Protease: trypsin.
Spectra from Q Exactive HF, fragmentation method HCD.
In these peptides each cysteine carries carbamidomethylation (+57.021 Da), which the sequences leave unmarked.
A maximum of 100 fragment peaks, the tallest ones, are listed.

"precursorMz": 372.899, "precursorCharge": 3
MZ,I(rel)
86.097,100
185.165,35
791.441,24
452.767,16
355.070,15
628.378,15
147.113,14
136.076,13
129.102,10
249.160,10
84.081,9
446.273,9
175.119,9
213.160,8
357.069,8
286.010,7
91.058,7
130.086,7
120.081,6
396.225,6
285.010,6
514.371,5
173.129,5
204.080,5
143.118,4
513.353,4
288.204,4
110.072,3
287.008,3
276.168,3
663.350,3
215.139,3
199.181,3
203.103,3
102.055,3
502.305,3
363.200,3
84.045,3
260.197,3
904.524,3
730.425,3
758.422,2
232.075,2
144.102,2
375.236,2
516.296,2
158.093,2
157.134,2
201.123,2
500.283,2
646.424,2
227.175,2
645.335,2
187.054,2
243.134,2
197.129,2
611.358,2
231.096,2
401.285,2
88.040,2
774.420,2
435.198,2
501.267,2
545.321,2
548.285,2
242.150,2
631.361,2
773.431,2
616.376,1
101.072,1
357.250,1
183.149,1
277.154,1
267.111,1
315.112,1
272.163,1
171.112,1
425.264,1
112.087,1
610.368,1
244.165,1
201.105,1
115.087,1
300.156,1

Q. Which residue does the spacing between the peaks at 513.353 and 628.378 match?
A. Subtraction gives 115.025, which matches the residue mass of aspartate (D) (115.027).

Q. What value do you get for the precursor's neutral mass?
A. 1115.675 Da. Working: subtract the proton mass 1.00728 from the m/z, then multiply by 3.

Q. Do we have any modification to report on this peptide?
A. No modification to report.

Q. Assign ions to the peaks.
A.
| m/z | ion |
|---|---|
| 147.113 | y1 +K |
| 260.197 | y2 +L |
| 357.250 | y3 +P |
| 513.353 | y4 +R |
| 628.378 | y5 +D |
| 791.441 | y6 +Y |
| 396.225 | y6^2 |
| 904.524 | y7 +L |
| 452.767 | y7^2 |
| 502.305 | y8^2 +V |
| 213.160 | b2 +LV |
| 129.102 | y1-H2O |
| 130.086 | y1-NH3 |
| 610.368 | y5-H2O |
| 611.358 | y5-NH3 |
| 773.431 | y6-H2O |
| 774.420 | y6-NH3 |
| 185.165 | a2 |
| 249.160 | int. LY-CO |
| 277.154 | int. LY |
| 435.198 | int. YDR |
| 548.285 | int. LYDR |
| 84.081 | immonium K-NH3 |
| 86.097 | immonium L/I |
| 88.040 | immonium D |
| 112.087 | immonium R-NH3 |
| 136.076 | immonium Y |

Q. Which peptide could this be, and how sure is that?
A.
1. LVLYDRPLK (firm)